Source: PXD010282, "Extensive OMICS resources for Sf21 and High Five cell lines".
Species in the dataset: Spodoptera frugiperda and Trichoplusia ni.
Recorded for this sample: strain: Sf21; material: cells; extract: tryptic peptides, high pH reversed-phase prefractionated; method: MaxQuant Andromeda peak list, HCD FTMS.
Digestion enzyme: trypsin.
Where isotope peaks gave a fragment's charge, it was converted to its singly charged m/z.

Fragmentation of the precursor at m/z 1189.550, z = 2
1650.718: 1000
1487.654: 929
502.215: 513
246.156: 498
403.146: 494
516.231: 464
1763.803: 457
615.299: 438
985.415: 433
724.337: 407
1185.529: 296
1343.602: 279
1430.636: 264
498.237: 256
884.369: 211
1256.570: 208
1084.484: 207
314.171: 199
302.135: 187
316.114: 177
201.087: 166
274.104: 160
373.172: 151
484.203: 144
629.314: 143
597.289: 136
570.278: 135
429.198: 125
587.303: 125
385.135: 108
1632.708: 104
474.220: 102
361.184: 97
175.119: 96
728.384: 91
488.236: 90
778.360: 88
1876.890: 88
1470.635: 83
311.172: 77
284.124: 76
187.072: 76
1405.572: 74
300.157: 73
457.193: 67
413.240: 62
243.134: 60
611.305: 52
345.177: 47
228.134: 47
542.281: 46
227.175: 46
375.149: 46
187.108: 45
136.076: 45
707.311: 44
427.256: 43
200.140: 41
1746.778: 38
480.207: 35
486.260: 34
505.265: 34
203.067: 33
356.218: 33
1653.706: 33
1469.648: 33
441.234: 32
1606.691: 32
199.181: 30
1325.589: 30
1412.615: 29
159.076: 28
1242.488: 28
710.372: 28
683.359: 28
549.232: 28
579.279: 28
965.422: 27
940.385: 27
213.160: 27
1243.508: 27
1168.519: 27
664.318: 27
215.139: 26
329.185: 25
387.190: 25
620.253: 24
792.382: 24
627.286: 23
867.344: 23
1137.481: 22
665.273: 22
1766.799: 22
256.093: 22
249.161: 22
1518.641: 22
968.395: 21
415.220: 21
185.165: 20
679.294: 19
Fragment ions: y15 = 1650.718, y14 = 1487.654, b5 = 502.215, y2 = 246.156, internal-SDAE = 403.146, y16 = 1763.803, b6 = 615.299, y8 = 985.415, y6 = 724.337, y10 = 1185.529, y12 = 1343.602, y13 = 1430.636, y7 = 884.369, y11 = 1256.570, y9 = 1084.484, internal-AEI = 314.171, b3 = 302.135, internal-DAE = 316.114, internal-AE = 201.087, internal-SDA = 274.104, b4 = 373.172, b5-H2O = 484.203, b6-H2O = 597.289, internal-DAEI = 429.198, a6 = 587.303, y15-H2O = 1632.708, a5 = 474.220, y3 = 361.184, y1 = 175.119, b7 = 728.384, y17 = 1876.890, y14-NH3 = 1470.635, b3-H2O = 284.124, internal-DA = 187.072, internal-EI = 243.134, a4 = 345.177, internal-II = 227.175, b2 = 187.108, imm Y = 136.076, y6-NH3 = 707.311, internal-AEII = 427.256, y16-NH3 = 1746.778, internal-SD = 203.067, internal-EII = 356.218, y14-H2O = 1469.648, internal-II-CO = 199.181, y12-H2O = 1325.589, y13-H2O = 1412.615, internal-SA = 159.076, b7-H2O = 710.372, internal-EI-CO = 215.139, y5 = 627.286, y7-NH3 = 867.344, internal-SDA-H2O = 256.093, y8-NH3 = 968.395
Top hit: VSDAEIIYGSSATVTC(cam)PEHDAR
Assignment confidence: 99%
Not ruled out: none close
PTMs: carbamidomethylation on C16
Chemical formula: C99H156N28O38S
Monoisotopic mass: 2377.0856 Da
Backbone bonds with an ion: 19 of 21
Order taken from the database: V1-S2, E18-H19